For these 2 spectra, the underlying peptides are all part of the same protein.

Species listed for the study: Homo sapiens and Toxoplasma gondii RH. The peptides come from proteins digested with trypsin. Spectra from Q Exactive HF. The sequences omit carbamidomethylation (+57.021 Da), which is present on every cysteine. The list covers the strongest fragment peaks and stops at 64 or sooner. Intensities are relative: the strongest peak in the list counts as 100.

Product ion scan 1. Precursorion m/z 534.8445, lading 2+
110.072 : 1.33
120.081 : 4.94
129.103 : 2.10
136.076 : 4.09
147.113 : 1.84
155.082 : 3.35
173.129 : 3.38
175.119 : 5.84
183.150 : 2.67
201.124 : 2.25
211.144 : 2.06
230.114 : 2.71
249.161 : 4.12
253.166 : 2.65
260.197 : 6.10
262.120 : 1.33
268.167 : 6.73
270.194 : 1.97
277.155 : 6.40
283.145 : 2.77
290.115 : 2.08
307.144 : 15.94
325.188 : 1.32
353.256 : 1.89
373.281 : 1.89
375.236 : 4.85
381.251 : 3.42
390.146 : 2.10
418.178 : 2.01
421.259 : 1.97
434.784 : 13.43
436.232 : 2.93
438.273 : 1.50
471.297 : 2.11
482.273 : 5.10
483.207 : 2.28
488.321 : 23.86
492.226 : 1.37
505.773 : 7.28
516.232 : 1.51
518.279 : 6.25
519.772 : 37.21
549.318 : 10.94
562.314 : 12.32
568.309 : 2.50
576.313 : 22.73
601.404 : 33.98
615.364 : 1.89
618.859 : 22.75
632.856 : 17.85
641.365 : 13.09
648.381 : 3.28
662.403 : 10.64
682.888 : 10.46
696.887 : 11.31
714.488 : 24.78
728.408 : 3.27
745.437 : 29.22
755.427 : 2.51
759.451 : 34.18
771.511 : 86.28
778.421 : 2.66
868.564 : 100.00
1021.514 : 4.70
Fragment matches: 155.08: PG internal | 173.13: a2 | 175.12: y1 | 201.12: b2 | 268.17: PGL internal | 375.24: y3 | 381.25: PGLL internal | 434.78: y8²⁺ | 471.30: y4-NH3 | 488.32: y4 | 601.40: y5 | 714.49: y6 | 771.51: y7 | 868.56: y8
Match: VTPGLLLSLR
Assignment confidence: 99%
Probable co-eluting peptide: IRPDSSRPELLQPLNFVR (4+), giving 270.19: b2 | 421.26: y3 | 482.27: b4 | 648.38: y5 | 745.44: y6

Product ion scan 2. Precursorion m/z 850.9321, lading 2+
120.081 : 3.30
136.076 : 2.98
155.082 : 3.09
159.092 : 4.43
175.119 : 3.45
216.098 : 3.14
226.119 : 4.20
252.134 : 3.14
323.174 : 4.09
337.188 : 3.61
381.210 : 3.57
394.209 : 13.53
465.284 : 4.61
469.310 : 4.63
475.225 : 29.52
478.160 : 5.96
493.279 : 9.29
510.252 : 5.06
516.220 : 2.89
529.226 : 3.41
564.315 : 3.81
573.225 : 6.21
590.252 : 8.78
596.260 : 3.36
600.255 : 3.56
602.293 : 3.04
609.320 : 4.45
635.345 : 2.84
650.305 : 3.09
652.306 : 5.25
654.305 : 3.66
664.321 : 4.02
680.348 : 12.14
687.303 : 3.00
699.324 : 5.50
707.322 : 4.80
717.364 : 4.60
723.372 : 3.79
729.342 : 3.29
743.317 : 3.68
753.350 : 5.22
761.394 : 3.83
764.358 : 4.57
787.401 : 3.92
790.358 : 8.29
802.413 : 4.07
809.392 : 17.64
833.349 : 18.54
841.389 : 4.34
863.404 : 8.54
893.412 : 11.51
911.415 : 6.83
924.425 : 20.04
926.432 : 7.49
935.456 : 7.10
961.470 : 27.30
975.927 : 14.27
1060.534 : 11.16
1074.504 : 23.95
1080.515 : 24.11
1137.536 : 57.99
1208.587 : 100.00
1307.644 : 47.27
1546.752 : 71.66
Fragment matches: 120.08: imm(F) | 155.08: b2 | 252.13: b3 | 323.17: b4 | 337.19: PPAA internal | 381.21: y3 | 394.21: b5 | 493.28: b6 | 510.25: y4 | 564.32: b7 | 609.32: y5 | 680.35: y6 | 809.39: y7 | 924.43: y8 | 1074.50: b13-H2O | 1080.52: y10 | 1137.54: y11 | 1208.59: y12 | 1307.64: y13 | 1546.75: y16
Match: GPPAAVAGGVDEAVESFK
Assignment confidence: 99%

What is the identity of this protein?
Nrap protein (BN1205_040570, A0A125YV53, Toxoplasma gondii).